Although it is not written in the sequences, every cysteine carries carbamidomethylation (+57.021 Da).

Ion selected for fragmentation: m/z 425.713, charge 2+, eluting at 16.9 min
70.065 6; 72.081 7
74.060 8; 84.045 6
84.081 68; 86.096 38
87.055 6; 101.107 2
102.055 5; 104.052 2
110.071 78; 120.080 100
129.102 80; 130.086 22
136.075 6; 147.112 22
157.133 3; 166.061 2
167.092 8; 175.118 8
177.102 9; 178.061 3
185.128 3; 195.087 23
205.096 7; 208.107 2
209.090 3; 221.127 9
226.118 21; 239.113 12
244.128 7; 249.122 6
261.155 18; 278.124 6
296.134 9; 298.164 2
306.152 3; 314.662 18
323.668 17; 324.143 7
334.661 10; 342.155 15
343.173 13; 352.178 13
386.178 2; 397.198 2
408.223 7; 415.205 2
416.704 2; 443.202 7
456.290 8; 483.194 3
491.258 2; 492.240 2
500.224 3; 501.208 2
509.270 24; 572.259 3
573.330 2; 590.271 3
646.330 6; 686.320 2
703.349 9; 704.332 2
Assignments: 74.060 is immonium T | 84.081 is immonium K-NH3 | 87.055 is immonium N | 101.107 is immonium K | 110.071 is immonium H | 120.080 is immonium F | 129.102 is y1-H2O | 130.086 is y1-NH3 | 147.112 is y1 | 167.092 is internal GH-CO | 177.102 is a2 | 195.087 is internal GH | 205.096 is b2 | 221.127 is internal TF-CO | 239.113 is internal HT | 244.128 is y2-NH3 | 249.122 is internal TF | 261.155 is y2 | 278.124 is internal GHT-H2O | 296.134 is internal GHT | 314.662 is y5-H2O 2+ | 323.668 is y5 2+ | 324.143 is b3-H2O | 342.155 is b3 | 343.173 is y6-H2O 2+ | 352.178 is y6 2+ | 386.178 is internal HTF | 408.223 is y3 | 415.205 is a4 | 416.704 is p-H2O 2+ | 443.202 is b4 | 491.258 is y4-H2O | 492.240 is y4-NH3 | 500.224 is internal HTFN | 509.270 is y4 | 572.259 is b5-H2O | 590.271 is b5 | 646.330 is y5 | 686.320 is y6-NH3 | 703.349 is y6
Suggested sequence: FGHTFNK [0.99]
Molecular formula: C40H55N11O10
Theoretical neutral mass: 849.4133 Da
Explained intensity: 82%
Cleavages seen: 6 of 6
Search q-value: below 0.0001
Organism: Mytilus edulis
Precursor neutral mass: 849.411 Da
Order not fixed by the main ion series: none

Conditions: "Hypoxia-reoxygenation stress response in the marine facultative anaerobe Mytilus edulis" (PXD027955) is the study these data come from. Sampled organism(s): Mytilus edulis. Experimental condition: material: digestive gland mitochondria; extract: phosphoprotein enrichment; treatment: hypoxia-reoxygenation (10 min anoxia, 15 min reoxygenation). The proteins underwent trypsin digestion. Run on Q Exactive.